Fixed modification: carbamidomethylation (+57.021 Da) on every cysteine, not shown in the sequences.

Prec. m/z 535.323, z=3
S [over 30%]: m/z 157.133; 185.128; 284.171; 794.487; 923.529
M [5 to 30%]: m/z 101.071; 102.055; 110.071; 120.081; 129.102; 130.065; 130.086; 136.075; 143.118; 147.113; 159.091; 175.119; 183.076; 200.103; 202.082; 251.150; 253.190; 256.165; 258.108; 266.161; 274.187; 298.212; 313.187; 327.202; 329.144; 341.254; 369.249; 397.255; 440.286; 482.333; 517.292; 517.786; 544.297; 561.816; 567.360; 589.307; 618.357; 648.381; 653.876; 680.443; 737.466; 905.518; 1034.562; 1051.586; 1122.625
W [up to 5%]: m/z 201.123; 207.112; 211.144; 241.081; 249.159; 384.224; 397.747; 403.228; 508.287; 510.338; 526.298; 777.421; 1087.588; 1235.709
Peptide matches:
* LAIALAQEGGIGIIHK (near certain, 99%)
PTMs: none
Molecular formula: C73H126N20O20
Monoisotopic mass: 1602.9457 Da
Explained intensity: 82%
Peak annotations:
ion	m/z
imm. Q	101.071
imm. E	102.055
imm. H	110.071
y1-H2O+	129.102
y1-NH3+	130.086
y1+	147.113
a2+	157.133
b2+	185.128
int(AQ)	200.103
int(IH)	251.150
int(AIA)	256.165
int(QE)	258.108
y2-H2O+	266.161
y2+	284.171
b3+	298.212
int(LAQ)	313.187
int(AQE)	329.144
a4+	341.254
b4+	369.249
int(ALAQ)	384.224
y3+	397.255
y8++	397.747
b5+	482.333
y4+	510.338
y10-H2O++	517.292
y10-NH3++	517.786
y10++	526.298
y11++	561.816
y5+	567.360
y12++	618.357
y13++	653.876
y6+	680.443
y7+	737.466
y8+	794.487
y9-H2O+	905.518
y9+	923.529
y10-NH3+	1034.562
y10+	1051.586
y11+	1122.625
y12+	1235.709

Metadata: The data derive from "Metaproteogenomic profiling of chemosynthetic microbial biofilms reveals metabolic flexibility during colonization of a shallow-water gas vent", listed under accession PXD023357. The sample: organism: microbial mat metagenome (Epsilon- and Gammaproteobacteria); material: filamentous microbial biofilm; setting: shallow-water marine gas vent, about 3 m depth; extract: total protein, Laemmli buffer and urea, in-gel trypsin digest; method: label-free nanoLC-MS/MS, C18, Q Exactive HF, data-dependent acquisition. enzyme=trypsin.